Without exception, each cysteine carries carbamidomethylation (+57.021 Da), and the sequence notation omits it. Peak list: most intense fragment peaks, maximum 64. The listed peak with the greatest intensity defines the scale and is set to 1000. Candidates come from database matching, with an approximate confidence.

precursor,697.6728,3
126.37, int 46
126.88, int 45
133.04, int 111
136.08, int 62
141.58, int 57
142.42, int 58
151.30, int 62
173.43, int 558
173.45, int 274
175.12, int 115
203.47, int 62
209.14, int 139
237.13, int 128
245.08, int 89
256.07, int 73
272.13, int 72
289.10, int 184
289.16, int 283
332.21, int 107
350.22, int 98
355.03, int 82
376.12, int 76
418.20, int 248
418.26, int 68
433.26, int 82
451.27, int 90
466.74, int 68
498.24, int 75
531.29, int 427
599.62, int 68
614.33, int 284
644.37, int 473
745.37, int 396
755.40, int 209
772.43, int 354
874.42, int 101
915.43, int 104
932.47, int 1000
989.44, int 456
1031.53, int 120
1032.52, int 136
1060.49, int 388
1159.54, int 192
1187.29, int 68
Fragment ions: 133.04 is immonium C(cam); 136.08 is immonium Y; 175.12 is y1; 209.14 is a2; 237.13 is b2; 245.08 is internal-ED; 272.13 is y2-NH3; 289.10 is internal-CQ; 289.16 is y2; 332.21 is b3-H2O; 350.22 is b3; 376.12 is internal-MED; 418.20 is y3; 433.26 is b4-H2O; 451.27 is b4; 466.74 is y7^2; 531.29 is y4; 614.33 is b5; 644.37 is y5; 745.37 is b6; 755.40 is y6-NH3; 772.43 is y6; 874.42 is b7; 915.43 is y7-NH3; 932.47 is y7; 989.44 is b8; 1031.53 is y8; 1032.52 is y8 iso1; 1060.49 is b9; 1159.54 is b10
Hits: {"HVLTYMEDAVCQLLENR": "99%"}
Mods: only the fixed ones
Theoretical neutral mass: 2089.9925 Da
Precursor mass error: +1.9 ppm
Cleavages seen: 15 of 16
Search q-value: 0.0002
Protein: Centriolar satellite-associated tubulin polyglutamylase complex regulator 1 (Cstpp1, Q8BHR8)
Order taken from the database: H1-V2

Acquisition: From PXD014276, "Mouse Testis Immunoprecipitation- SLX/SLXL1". Sample organism: Mus musculus. Sample conditions: material: testis lysate; treatment: SLX/SLXL1 antibody immunoprecipitation. Peptides were generated by digestion with trypsin. The data were collected using HCD fragmentation.